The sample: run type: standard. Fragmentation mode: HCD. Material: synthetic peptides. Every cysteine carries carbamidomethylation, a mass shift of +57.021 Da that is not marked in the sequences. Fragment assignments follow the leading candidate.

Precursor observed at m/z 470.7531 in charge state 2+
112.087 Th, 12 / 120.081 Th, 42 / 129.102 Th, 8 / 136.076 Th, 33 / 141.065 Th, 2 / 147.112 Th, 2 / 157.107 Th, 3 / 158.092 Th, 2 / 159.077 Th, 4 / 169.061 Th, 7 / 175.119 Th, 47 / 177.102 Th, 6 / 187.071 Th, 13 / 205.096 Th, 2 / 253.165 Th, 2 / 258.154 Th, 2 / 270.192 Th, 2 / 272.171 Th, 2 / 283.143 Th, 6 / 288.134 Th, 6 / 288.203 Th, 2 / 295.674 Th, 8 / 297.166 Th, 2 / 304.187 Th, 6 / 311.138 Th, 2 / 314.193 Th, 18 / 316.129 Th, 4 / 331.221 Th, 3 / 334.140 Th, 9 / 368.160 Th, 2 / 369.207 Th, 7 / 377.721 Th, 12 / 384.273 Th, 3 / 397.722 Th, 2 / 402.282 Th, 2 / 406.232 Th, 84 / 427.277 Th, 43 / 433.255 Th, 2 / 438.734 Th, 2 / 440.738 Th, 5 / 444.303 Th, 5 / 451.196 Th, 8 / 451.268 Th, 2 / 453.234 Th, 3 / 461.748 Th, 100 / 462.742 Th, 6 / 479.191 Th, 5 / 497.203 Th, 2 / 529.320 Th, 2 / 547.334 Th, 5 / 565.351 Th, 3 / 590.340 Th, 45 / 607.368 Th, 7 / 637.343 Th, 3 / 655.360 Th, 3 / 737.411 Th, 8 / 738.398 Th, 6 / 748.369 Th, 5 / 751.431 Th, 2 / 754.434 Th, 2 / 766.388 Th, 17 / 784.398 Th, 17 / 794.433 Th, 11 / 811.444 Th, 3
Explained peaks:
y1 +R 175.119
y2 +R 331.221
y3 +L 444.303
y4 +Y 607.368
y4^2+ 304.187
y5 +F 754.434
y5^2+ 377.721
y6^2+ +G 406.232
b2 +EG 187.071
b3 +F 334.140
b4 +Y 497.203
b6 +LR 766.388
y1-18 157.107
y1-17 158.092
y2-17 314.193
y3-17 427.277
y4-17 590.340
y4-17^2+ 295.674
y5-17 737.411
y5-17^2+ 369.207
y6-17 794.433
y6-17^2+ 397.722
b2-18 169.061
b3-18 316.129
b4-18 479.191
a2 159.077
a6 738.398
precursor-18^2+ 461.748
int. GF-28 177.102
int. GF 205.096
int. LR 270.192
int. FY-28 283.143
int. FY 311.138
int. GFY 368.160
int. YLR 433.255
imm(R-17) 112.087
imm(F) 120.081
imm(Y) 136.076
Putative peptide: EGFYLRR
Match probability: 0.99
Modifications: none; Molecular formula: C43H65N13O11; Calculated monoisotopic mass: 939.4926 Da; Precursor error: -1.1 ppm; Bonds covered: 6 of 6